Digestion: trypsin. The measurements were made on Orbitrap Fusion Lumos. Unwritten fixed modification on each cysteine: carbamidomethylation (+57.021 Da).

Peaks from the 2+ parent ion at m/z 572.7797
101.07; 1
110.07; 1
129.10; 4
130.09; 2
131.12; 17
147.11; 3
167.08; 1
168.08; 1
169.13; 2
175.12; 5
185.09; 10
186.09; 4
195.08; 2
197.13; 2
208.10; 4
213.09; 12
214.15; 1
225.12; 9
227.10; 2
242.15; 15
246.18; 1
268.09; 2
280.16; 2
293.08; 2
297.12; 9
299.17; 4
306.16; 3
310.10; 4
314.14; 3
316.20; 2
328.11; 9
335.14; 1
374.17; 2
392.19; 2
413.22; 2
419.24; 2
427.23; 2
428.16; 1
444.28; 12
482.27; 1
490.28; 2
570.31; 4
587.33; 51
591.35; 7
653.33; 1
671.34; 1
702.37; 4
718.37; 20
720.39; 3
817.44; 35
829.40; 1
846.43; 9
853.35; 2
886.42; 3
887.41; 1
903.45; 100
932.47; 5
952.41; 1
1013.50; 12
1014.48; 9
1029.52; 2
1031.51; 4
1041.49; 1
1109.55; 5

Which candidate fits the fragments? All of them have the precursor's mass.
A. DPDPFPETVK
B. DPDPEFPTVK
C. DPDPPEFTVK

B, DPDPEFPTVK.

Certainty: 99%
Peak assignments: 147.11 y1, 246.18 y2, 444.28 y4, 591.35 y5, 720.39 y6, 817.44 y7, 932.47 y8, 1029.52 y9, 213.09 b2, 328.11 b3, 129.10 y1-H2O, 130.09 y1-NH3, 702.37 y6-H2O, 195.08 b2-H2O, 310.10 b3-H2O, 185.09 a2, 374.17 internal PEF, 671.34 internal PEFPTV